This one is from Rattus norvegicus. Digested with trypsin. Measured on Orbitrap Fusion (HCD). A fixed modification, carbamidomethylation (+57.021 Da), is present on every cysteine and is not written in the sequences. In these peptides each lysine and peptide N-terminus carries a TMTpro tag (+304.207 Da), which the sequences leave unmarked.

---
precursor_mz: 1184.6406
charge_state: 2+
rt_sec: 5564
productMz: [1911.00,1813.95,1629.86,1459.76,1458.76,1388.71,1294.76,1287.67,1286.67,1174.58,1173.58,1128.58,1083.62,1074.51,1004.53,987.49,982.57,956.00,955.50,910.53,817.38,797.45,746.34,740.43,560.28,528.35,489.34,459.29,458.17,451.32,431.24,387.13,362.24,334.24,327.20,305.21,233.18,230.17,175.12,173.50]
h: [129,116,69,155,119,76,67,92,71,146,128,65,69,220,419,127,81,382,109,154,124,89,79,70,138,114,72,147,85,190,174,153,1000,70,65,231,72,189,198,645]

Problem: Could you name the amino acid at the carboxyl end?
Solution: The residue is arginine (R).

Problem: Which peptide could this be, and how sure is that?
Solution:
- GPPPSGIATLVSGIAGEEQQR (prob. 0.99)

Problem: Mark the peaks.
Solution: y(1) = 175.12 | whole tag = 305.21 | a(1) = 334.24 | b(1) = 362.24 | y(3) = 431.24 | b(2) = 459.29 | a(3) = 528.35 | y(4) = 560.28 | b(5) = 740.43 | y(6) = 746.34 | b(6) = 797.45 | y(7) = 817.38 | b(7) = 910.53 | y(19)^2 = 955.50 | y(9) = 987.49 | y(10) = 1074.51 | y(11) = 1173.58 | y(11) 13C = 1174.58 | y(12) = 1286.67 | y(12) 13C = 1287.67 | b(11) = 1294.76 | y(14) = 1458.76 | y(14) 13C = 1459.76

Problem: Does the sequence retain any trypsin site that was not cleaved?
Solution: Count: 0.

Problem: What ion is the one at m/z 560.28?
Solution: Peak at m/z 560.28, assigned y(4): the last 4 residues (EQQR), charge 1+.

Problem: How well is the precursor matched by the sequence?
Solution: The calculated m/z equals 1184.6432; accordingly, the error equals -2.2 ppm.